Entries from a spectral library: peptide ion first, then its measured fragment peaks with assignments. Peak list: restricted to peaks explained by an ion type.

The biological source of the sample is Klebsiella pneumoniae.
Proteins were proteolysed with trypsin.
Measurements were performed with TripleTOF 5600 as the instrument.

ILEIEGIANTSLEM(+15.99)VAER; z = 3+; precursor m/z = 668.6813
199.180 : 100 = a2 / 175.119 : 75 = y1 / 799.430 : 68 = y7-CH4SO / 686.349 : 62 = y6-CH4SO / 886.464 : 61 = y8-CH4SO
227.175 : 52 = b2 / 356.217 : 50 = b3 / 557.305 : 50 = y5-CH4SO / 621.302 : 46 = y5 / 750.344 : 45 = y6
474.268 : 39 = y4 / 375.198 : 36 = y3 / 300.155 : 23 = IEG internal / 950.464 : 21 = y8 / 863.423 : 20 = y7
158.093 : 17 = y1-NH3 / 485.259 : 16 = LEIE internal / 429.196 : 13 = EIEG internal
Confidence: 99%

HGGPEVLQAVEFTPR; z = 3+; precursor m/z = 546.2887
86.096 : 100 = imm L/I / 549.278 : 86 = a6 / 520.292 : 79 = y4 / 577.267 : 79 = b6 / 478.209 : 71 = b5
819.446 : 71 = y7 / 255.141 : 52 = y2-NH3 / 120.079 : 43 = imm F / 252.110 : 43 = b3 / 748.391 : 42 = y6
102.057 : 38 = imm E / 861.459 : 38 = a9 / 649.338 : 32 = y5 / 460.189 : 32 = b5-H2O / 690.351 : 23 = b7
947.512 : 23 = y8 / 889.457 : 14 = b9 / 1060.585 : 14 = y9
Confidence: 99%